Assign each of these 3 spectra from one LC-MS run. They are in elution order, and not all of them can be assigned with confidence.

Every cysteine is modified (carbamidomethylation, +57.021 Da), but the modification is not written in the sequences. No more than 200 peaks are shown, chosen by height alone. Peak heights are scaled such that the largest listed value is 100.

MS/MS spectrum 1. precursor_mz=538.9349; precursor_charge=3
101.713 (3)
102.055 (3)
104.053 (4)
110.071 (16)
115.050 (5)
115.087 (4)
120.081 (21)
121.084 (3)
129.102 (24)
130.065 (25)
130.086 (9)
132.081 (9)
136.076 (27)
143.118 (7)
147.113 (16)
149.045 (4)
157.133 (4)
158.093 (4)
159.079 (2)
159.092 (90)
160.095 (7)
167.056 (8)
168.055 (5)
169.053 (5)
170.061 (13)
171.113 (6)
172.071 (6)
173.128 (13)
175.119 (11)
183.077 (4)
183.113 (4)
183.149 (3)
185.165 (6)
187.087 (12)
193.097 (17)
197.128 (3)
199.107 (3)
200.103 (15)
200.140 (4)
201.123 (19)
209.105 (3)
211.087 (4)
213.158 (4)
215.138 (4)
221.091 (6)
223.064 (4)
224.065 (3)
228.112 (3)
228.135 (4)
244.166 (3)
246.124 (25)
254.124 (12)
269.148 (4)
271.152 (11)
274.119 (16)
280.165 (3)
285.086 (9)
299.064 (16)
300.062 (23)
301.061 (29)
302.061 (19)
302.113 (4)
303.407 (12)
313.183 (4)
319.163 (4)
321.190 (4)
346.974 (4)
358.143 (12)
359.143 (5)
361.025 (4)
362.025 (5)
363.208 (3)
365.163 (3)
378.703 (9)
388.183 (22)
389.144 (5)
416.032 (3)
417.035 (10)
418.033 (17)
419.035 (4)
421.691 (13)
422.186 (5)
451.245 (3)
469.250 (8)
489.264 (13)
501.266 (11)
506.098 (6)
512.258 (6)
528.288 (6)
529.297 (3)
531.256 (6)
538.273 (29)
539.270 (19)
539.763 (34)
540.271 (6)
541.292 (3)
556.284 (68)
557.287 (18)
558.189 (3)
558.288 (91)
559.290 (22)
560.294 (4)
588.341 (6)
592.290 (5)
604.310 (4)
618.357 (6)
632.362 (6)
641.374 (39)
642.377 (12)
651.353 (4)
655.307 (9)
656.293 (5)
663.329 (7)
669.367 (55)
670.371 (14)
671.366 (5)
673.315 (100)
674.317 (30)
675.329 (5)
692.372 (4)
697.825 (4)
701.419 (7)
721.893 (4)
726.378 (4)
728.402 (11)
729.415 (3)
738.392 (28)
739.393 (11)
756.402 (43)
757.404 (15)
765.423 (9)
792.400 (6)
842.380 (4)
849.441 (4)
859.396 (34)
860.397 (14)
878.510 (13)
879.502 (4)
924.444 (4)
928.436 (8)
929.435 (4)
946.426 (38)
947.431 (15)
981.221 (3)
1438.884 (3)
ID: NRPTSISWDGLD[-18.0106]SGK
Confidence: medium
Could also be: NRPTSISWDGLDS[-18.0106]GK (very low)
Localization is not certain.
From protein: Phosphatidylethanolamine-binding protein 1 (PEBP1, P30086)
Protein's organism: Homo sapiens
Precursor neutral mass: 1613.783 Da
Interpreted peaks (top candidate): 147.113 y1, 388.183 y4, 501.266 y5, 558.288 y6, 673.315 y7, 859.396 y8, 946.426 y9, 271.152 b2, 469.250 b4, 556.284 b5, 669.367 b6, 756.402 b7, 378.703 b7++, 129.102 y1-H2O, 130.086 y1-NH3, 655.307 y7-H2O, 656.293 y7-NH3, 421.691 y8-NH3++, 254.124 b2-NH3, 451.245 b4-H2O, 651.353 b6-H2O, 738.392 b7-H2O, 697.825 b13-NH3++, 528.288 a5, 641.374 a6, 728.402 a7, 143.118 internal-GL-CO, 171.113 internal-GL, 173.128 internal-SI-CO, 183.113 internal-SI-H2O, 199.107 internal-PT, 201.123 internal-SI, 246.124 internal-SW-CO, 274.119 internal-SW, 302.113 internal-WD, 389.144 internal-SWD, 159.092 Imm-W, 160.095 Imm-W M+1, 557.287 b5 M+1, 559.290 y6 M+1, 560.294 y6 M+2, 642.377 a6 M+1, 670.371 b6 M+1, 674.317 y7 M+1, 739.393 b7-H2O M+1, 757.404 b7 M+1, 860.397 y8 M+1, 947.431 y9 M+1

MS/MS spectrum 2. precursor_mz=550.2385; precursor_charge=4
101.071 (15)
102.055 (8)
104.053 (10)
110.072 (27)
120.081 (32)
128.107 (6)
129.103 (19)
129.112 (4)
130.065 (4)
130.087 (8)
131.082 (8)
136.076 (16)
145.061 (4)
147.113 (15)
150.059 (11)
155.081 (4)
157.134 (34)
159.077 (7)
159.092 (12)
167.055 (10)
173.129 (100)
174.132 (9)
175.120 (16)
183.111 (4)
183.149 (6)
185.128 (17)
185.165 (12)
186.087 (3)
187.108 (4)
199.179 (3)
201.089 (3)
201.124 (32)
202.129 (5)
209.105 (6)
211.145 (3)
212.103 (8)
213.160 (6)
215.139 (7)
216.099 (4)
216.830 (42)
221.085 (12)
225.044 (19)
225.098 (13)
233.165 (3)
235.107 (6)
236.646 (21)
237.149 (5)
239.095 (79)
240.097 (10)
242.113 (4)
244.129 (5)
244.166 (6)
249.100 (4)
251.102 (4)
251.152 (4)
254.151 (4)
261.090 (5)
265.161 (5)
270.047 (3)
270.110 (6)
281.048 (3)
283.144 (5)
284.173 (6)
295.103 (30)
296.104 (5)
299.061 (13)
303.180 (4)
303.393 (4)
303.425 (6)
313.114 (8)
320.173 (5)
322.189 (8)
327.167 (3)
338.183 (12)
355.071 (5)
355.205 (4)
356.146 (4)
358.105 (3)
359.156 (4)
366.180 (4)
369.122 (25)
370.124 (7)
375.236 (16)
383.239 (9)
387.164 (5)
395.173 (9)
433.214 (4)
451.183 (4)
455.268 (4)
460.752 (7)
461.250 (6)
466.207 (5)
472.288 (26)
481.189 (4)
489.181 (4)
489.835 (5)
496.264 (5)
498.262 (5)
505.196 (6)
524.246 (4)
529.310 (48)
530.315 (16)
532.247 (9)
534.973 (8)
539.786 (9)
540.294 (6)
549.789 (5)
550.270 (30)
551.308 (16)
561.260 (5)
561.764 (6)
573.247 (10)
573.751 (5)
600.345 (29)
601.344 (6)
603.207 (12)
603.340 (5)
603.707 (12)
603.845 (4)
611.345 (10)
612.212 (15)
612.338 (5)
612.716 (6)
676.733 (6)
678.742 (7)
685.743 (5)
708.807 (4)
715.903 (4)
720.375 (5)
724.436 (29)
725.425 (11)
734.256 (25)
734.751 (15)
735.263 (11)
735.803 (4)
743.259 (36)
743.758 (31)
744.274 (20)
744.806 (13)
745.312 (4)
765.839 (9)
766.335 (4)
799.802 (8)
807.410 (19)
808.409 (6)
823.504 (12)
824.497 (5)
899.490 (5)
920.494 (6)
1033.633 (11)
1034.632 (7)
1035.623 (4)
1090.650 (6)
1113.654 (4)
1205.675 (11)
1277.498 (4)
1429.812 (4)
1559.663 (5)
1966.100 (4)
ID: EHINLGCDMDFDIAGPSIR plus a calcium ion in place of two protons (+37.947 Da), site not determined
Confidence: low
Could also be: none
Precursor neutral mass: 2196.925 Da
Interpreted peaks: 175.120 y1, 375.236 y3, 472.288 y4, 236.646 y4++, 529.310 y5, 265.161 y5++, 600.345 y6, 489.181 b8++, 612.212 b10++, 685.743 b11++, 743.259 b12++, 799.802 b13++, 455.268 y4-NH3, 603.207 b10-H2O++, 676.733 b11-H2O++, 734.256 b12-H2O++, 242.113 internal-GPS, 104.053 Imm-M, 110.072 Imm-H, 120.081 Imm-F, 129.112 Imm-R, 237.149 y4++ M+1, 530.315 y5 M+1, 601.344 y6 M+1, 603.707 b10-H2O++ M+1, 612.716 b10++ M+1, 734.751 b12-H2O++ M+1, 743.758 b12++ M+1

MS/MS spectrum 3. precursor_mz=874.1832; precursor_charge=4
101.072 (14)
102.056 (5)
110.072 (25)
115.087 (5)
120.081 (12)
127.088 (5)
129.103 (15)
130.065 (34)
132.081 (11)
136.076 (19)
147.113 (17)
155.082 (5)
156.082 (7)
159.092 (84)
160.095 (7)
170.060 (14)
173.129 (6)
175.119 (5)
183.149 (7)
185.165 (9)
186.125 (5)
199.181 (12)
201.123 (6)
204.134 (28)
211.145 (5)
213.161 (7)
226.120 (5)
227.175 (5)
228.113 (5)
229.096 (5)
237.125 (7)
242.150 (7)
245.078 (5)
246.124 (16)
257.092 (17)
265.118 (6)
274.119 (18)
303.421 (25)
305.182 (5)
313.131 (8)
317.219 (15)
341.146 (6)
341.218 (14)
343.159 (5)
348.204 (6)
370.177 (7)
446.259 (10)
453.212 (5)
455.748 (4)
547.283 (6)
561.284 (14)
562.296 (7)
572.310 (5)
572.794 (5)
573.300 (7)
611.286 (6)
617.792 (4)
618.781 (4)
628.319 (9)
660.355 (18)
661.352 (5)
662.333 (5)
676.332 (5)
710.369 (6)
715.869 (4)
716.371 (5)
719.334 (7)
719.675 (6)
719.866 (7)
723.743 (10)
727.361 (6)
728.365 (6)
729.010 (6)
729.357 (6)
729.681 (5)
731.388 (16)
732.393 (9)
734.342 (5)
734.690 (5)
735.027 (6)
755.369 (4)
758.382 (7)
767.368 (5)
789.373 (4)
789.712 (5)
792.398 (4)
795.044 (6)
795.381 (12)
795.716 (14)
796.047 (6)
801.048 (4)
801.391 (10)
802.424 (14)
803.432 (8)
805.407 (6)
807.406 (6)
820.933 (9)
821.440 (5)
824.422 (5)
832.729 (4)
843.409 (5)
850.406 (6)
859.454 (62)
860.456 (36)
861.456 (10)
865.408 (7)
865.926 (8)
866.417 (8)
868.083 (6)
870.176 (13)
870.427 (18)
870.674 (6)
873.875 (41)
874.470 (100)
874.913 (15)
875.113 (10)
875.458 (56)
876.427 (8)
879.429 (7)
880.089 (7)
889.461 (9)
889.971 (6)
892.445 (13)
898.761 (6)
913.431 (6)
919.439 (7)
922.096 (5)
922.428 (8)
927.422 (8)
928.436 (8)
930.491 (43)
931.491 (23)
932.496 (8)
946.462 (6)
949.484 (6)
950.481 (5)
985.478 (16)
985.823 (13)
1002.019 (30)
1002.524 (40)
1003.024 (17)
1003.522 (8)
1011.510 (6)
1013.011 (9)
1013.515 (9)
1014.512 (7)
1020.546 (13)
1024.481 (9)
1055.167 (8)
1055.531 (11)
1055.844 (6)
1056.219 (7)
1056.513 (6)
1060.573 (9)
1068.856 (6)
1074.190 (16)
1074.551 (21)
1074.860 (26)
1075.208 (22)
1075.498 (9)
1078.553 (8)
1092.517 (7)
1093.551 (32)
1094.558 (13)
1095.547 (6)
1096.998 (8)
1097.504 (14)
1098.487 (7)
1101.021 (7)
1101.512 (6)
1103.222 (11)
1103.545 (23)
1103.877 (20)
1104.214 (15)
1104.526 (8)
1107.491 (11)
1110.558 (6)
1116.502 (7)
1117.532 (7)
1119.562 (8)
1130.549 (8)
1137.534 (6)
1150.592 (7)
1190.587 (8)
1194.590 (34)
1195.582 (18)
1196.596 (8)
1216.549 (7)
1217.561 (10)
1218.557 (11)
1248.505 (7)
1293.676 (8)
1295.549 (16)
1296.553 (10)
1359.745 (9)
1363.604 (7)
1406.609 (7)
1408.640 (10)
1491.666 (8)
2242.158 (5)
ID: WSGPLSLQEVDEQPQHPLHVTYAGAAVDELGK with a sodium ion in place of a proton (+21.982 Da); the site is not settled
Confidence: fairly high
Could also be: none
From protein: Phosphatidylethanolamine-binding protein 1 (PEBP1, P30086)
Protein's organism: Homo sapiens
Precursor neutral mass: 3492.704 Da
Interpreted peaks: 147.113 y1, 204.134 y2, 317.219 y3, 446.259 y4, 561.284 y5, 660.355 y6, 731.388 y7, 802.424 y8, 859.454 y9, 930.491 y10, 1093.551 y11, 547.283 y11++, 1194.590 y12, 1293.676 y13, 715.869 y14++, 820.933 y16++, 889.461 y17++, 1002.019 y19++, 1130.549 y21++, 792.398 y22+++, 1074.190 y30+++, 1103.222 y31+++, 274.119 b2, 628.319 b6, 1119.562 b10, 1363.604 b12, 1491.666 b13, 927.422 b16++, 1101.021 b19++, 734.342 b19+++, 767.368 b20+++, 801.048 b21+++, 129.103 y1-H2O, 186.125 y2-H2O, 2242.158 y21-H2O, 313.131 b3-H2O, 1216.549 b11-H2O, 1217.561 b11-NH3, 1092.517 b19-NH3++, 246.124 a2, 127.088 internal-GP-CO, 155.082 internal-GP, 173.129 internal-LS-CO, 183.149 internal-PL-CO, 201.123 internal-LS, 211.145 internal-PL, 226.120 internal-QP, 237.125 internal-TY-CO, 242.150 internal-LQ, 245.078 internal-DE, 265.118 internal-TY, 348.204 internal-HPL, 710.369 internal-PQHPLH, 101.072 Imm-Q, 102.056 Imm-E, 110.072 Imm-H, 136.076 Imm-Y, 159.092 Imm-W, 160.095 Imm-W M+1, 716.371 y14++ M+1, 732.393 y7 M+1, 803.432 y8 M+1, 821.440 y16++ M+1, 860.456 y9 M+1, 861.456 y9 M+2, 931.491 y10 M+1, 932.496 y10 M+2, 1002.524 y19++ M+1, 1003.024 y19++ M+2, 1003.522 y19++ M+3, 1094.558 y11 M+1, 1218.557 b11-NH3 M+1

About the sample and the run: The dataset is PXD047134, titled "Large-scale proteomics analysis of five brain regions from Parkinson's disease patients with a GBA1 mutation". Sample from Homo sapiens. The sample: material: brain tissue; clinical group: idiopathic Parkinson's disease. Digestion was done with trypsin. The peptide ions were fragmented by HCD; the mass spectrometer was Q Exactive HF.